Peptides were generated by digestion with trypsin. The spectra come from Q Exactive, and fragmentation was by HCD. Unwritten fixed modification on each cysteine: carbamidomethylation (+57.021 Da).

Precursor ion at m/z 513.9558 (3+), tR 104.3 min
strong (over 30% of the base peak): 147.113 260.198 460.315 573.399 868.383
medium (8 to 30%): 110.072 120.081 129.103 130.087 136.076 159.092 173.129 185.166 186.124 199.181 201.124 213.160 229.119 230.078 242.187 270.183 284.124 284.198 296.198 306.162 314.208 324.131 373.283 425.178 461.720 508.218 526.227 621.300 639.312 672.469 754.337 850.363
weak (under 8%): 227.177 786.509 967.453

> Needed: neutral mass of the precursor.
The value is 1538.846 Da, the product of (m/z − 1.00728) and 3.

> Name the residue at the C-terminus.
Lysine, i.e. K.

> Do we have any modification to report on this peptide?
No, none to report.

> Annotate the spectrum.
147.113 = y1+, 260.198 = y2+, 373.283 = y3+, 460.315 = y4+, 573.399 = y5+, 672.469 = y6+, 786.509 = y7+, 324.131 = b3+, 425.178 = b4+, 526.227 = b5+, 639.312 = b6+, 754.337 = b7+, 868.383 = b8+, 967.453 = b9+, 129.103 = y1-H2O+, 130.087 = y1-NH3+, 242.187 = y2-H2O+, 508.218 = b5-H2O+, 621.300 = b6-H2O+, 173.129 = internal IS-CO, 185.166 = internal VI-CO, 199.181 = internal LI-CO, 201.124 = internal IS, 213.160 = internal VI, 227.177 = internal LI, 229.119 = internal LD, 230.078 = internal DN, 296.198 = internal ISL-H2O, 314.208 = internal ISL, 110.072 = H immonium

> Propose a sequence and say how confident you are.
  GEHTTLDNVISLIK	very high

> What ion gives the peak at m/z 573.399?
The peak at m/z 573.399 is y5+: the last 5 residues (ISLIK), charge 1+.